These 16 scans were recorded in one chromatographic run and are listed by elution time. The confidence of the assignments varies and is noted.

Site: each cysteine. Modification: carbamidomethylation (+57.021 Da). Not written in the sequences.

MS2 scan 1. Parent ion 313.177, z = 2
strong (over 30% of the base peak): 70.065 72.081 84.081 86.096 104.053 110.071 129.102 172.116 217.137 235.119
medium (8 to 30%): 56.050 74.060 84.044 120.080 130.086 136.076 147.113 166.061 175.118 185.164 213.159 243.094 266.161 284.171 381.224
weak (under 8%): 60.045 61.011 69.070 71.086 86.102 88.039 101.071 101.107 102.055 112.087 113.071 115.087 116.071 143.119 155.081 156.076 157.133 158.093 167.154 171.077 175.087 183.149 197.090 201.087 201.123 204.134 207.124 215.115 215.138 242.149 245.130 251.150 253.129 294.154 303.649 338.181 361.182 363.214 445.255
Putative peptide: unknown

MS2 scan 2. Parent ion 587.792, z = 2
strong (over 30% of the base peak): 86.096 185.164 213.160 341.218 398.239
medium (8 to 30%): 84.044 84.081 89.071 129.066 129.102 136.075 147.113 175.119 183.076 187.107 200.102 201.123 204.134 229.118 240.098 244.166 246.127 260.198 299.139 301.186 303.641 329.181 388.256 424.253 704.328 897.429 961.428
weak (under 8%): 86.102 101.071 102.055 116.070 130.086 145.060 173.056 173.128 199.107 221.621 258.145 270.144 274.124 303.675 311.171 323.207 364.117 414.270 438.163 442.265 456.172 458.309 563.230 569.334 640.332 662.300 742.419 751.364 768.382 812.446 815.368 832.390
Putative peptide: AQSM(ox)ETLPPGK (prob. 0.55); alternatively IVEQDTM(ox)PPK as its M+1 isotope (prob. 0.15)
Another sequence also explains some of the peaks.
Explained peaks for the leading candidate: 84.044 imm(E-H2O) | 84.081 imm(K-NH3) | 86.096 imm(L/I) | 101.071 imm(Q) | 102.055 imm(E) | 129.102 y1-H2O | 130.086 y1-NH3 | 147.113 y1 | 183.076 b2-NH3 | 187.107 y2-NH3 | 200.102 b2 | 204.134 y2 | 301.186 y3 | 364.117 internal-SM(ox)E | 398.239 y4

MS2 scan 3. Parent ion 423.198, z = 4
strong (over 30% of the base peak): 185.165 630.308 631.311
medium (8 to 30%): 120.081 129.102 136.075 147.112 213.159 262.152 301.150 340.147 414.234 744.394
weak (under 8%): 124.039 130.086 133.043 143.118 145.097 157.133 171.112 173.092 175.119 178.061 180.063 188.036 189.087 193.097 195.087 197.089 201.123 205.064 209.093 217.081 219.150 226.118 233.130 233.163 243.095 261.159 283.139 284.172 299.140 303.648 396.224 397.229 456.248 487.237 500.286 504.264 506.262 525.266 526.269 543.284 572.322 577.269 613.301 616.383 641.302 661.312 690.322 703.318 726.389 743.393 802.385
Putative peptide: unassigned

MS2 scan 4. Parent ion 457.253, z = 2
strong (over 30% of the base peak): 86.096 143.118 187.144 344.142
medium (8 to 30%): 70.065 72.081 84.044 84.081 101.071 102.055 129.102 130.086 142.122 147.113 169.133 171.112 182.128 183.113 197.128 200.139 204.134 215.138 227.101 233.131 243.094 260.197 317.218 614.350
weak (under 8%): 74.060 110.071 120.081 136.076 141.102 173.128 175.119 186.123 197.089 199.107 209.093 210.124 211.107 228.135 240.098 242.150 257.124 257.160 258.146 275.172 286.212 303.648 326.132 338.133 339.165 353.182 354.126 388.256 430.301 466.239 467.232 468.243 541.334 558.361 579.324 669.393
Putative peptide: GLEPEIQK (prob. 0.80)
Explained peaks: 70.065 imm(P) | 84.044 imm(E-H2O) | 84.081 imm(K-NH3) | 86.096 imm(L/I) | 101.071 imm(Q) | 102.055 imm(E) | 129.102 y1-H2O | 130.086 y1-NH3 | 143.118 a2 | 147.113 y1 | 171.112 b2 | 257.160 y2-H2O | 258.146 y2-NH3 | 275.172 y2 | 388.256 y3 | 468.243 internal-PEIQ | 614.350 y5

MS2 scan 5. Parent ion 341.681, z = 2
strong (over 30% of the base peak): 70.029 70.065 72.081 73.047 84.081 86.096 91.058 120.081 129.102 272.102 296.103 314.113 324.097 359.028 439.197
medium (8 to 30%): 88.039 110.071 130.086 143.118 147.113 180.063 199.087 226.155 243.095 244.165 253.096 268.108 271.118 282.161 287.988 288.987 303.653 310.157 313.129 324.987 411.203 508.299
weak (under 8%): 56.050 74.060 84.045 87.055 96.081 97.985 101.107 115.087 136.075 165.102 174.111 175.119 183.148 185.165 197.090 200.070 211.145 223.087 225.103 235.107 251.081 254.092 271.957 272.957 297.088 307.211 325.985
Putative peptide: no reliable match

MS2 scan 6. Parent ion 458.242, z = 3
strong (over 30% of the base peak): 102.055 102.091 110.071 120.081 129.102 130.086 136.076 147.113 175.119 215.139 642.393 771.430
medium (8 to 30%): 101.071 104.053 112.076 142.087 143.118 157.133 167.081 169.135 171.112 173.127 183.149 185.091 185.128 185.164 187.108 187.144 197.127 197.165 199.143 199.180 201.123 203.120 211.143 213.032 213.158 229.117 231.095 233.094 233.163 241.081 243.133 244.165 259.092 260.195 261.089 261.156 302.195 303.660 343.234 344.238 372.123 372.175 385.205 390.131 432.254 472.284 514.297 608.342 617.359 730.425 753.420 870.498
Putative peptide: IEEMVEPLREK (prob. 0.98)
Monoisotopic mass: 1371.7068 Da
Protein match: UDP-glucuronic acid decarboxylase 1 (UXS1, Q8NBZ7)
Taxon: Homo sapiens
Residues the ladder does not order: I1-E2, P7-L8, R9-E10
Explained peaks: 102.055 imm(E) | 104.053 imm(M) | 129.102 y1-H2O | 130.086 y1-NH3 | 147.113 y1 | 215.139 a2 | 243.133 b2 | 372.123 internal-EEM-H2O | 372.175 b3 | 390.131 internal-EEM | 432.254 y3 | 642.393 y5 | 753.420 y6-H2O | 771.430 y6 | 870.498 y7

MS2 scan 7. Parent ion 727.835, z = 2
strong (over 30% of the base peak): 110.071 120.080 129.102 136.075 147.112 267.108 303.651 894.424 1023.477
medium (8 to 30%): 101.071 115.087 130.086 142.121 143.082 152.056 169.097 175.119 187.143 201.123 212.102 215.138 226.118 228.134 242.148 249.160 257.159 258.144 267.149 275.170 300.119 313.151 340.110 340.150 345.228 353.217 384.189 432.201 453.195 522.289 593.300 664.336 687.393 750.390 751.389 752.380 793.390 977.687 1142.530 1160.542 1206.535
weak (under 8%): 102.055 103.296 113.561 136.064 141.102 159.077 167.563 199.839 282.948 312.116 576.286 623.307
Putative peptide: not identified

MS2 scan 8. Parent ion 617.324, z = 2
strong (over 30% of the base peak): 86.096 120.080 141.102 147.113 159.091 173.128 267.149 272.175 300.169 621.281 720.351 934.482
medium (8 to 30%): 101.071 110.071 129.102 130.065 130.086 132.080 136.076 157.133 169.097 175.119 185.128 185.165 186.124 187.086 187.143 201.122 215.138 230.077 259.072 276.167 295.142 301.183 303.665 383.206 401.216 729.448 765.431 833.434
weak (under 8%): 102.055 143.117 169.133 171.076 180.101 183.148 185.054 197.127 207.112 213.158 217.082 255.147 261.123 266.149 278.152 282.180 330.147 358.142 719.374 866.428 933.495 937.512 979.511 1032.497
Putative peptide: KGNTISQCLGR (prob. 0.70)
Explained peaks: 86.096 imm(L/I) | 101.071 imm(Q) | 169.097 b2-NH3 | 175.119 y1 | 186.124 b2 | 272.175 a3 | 300.169 b3 | 383.206 b4-H2O | 401.216 b4 | 720.351 y6 | 833.434 y7 | 934.482 y8

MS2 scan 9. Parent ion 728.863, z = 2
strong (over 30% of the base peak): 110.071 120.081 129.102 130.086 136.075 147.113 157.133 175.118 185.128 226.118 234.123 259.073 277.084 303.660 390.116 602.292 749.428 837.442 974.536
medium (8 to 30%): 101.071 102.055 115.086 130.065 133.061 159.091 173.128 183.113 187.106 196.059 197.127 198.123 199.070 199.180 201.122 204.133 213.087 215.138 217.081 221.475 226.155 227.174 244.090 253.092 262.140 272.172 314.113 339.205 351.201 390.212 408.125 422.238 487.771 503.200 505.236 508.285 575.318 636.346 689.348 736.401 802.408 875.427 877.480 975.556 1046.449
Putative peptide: EM(ox)MLVTSGAVAFGK (prob. 0.95)
Monoisotopic mass: 1455.7102 Da
Protein match: Delta-1-pyrroline-5-carboxylate synthase (ALDH18A1, P54886)
Taxon: Homo sapiens
Residues the ladder does not order: E1-M2, L4-V5, S7-V10
Explained peaks: 102.055 a1 | 120.081 imm(F) | 129.102 y1-H2O | 130.086 y1-NH3 | 147.113 y1 | 187.106 y2-NH3 | 204.133 y2 | 213.087 b2-CH4SO | 259.073 b2-H2O | 277.084 b2 | 351.201 y3 | 390.116 b3-H2O | 408.125 b3 | 422.238 y4 | 503.200 b4-H2O | 575.318 y6-NH3 | 736.401 y8 | 837.442 y9

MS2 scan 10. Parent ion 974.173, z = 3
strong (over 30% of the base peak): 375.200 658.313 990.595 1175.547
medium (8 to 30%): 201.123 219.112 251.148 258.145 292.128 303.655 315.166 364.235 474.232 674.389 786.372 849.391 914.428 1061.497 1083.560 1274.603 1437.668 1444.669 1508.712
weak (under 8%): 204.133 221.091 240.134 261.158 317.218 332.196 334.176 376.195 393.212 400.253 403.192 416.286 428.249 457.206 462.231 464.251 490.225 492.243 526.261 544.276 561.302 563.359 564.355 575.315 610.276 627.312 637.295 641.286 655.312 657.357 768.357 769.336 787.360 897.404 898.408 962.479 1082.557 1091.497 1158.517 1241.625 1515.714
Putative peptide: unassigned

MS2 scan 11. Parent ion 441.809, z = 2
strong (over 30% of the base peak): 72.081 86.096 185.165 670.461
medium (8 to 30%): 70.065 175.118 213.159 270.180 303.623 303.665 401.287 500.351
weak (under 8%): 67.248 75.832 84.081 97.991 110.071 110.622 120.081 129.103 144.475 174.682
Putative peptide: VLGLVLLR (prob. 0.75)
Explained peaks: 72.081 imm(V) | 86.096 imm(L/I) | 175.118 y1 | 185.165 a2 | 213.159 b2 | 270.180 b3 | 401.287 y3 | 500.351 y4 | 670.461 y6

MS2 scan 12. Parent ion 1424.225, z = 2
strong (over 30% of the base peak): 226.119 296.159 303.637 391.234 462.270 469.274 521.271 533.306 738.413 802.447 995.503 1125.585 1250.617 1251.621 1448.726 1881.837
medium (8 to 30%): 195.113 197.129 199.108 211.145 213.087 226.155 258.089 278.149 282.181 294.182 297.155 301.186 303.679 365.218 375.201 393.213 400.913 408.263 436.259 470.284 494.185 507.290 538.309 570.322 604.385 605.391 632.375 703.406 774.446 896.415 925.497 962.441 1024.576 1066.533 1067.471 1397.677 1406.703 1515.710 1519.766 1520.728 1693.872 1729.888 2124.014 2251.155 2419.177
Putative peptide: unidentified

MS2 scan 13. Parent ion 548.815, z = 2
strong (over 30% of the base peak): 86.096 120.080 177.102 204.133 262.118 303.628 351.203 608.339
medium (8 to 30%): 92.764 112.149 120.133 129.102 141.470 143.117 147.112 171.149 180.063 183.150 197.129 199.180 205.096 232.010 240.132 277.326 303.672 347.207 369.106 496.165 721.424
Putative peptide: unidentified

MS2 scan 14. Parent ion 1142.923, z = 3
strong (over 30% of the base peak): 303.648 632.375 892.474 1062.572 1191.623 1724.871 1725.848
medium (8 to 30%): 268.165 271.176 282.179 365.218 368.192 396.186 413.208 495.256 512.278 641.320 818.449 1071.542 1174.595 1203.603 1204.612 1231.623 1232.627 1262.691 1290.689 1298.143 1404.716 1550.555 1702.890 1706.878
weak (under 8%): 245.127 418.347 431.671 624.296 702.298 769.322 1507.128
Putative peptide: unknown

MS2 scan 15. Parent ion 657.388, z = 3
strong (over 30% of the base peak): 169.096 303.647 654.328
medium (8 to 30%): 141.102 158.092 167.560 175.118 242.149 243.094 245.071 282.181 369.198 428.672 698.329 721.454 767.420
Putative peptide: LPALGLGVLQLQLGLDGHR (prob. 0.90)
Monoisotopic mass: 1969.1473 Da
Protein match: Alpha-mannosidase 2x (MAN2A2, P49641)
Taxon: Homo sapiens
Residues the ladder does not order: L1-A3, L4-V8, L9-Q12, G14-D16, G17-H18
Explained peaks: 141.102 internal-PA-CO | 158.092 y1-NH3 | 169.096 internal-PA | 175.118 y1 | 242.149 internal-LQ | 282.181 b3 | 369.198 y3 | 654.328 y6 | 721.454 b8 | 767.420 y7

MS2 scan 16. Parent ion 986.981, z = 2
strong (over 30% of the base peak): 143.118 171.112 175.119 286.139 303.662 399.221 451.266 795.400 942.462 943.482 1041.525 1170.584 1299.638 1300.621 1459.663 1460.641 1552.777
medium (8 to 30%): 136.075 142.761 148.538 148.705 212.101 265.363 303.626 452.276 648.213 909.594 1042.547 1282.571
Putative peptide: no peptide assigned

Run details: Organisms in this study: Caenorhabditis elegans and Homo sapiens. The digest was prepared with trypsin. The fragmentation method was HCD, and the measurements were made on Q Exactive HF.